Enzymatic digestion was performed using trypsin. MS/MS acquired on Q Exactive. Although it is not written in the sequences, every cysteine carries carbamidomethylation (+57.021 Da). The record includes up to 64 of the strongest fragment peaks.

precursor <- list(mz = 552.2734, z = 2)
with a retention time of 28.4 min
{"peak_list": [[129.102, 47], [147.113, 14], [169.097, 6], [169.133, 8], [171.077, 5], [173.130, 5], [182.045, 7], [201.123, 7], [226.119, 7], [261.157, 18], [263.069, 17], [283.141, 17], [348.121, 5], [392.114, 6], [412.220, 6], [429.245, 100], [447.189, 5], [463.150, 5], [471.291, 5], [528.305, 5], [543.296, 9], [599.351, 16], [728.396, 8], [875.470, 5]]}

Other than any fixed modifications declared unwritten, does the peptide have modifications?
Yes, as follows: oxidation on M3.

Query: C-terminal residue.
Residue: lysine (K).

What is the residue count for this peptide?
10 residues in total.

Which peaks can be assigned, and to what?
147.113 y1, 261.157 y2, 429.245 y4, 599.351 y6, 728.396 y7, 129.102 y1-H2O, 412.220 y4-NH3, 201.123 a2, 169.097 internal-PA, 263.069 internal-DM(+15.99), 283.141 internal-PAN, 348.121 internal-M(+15.99)EA, 392.114 internal-DM(+15.99)E, 447.189 internal-M(+15.99)EAV, 463.150 internal-DM(+15.99)EA

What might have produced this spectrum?
LDM(+15.99)EAVPANK
Confidence: very high, 99%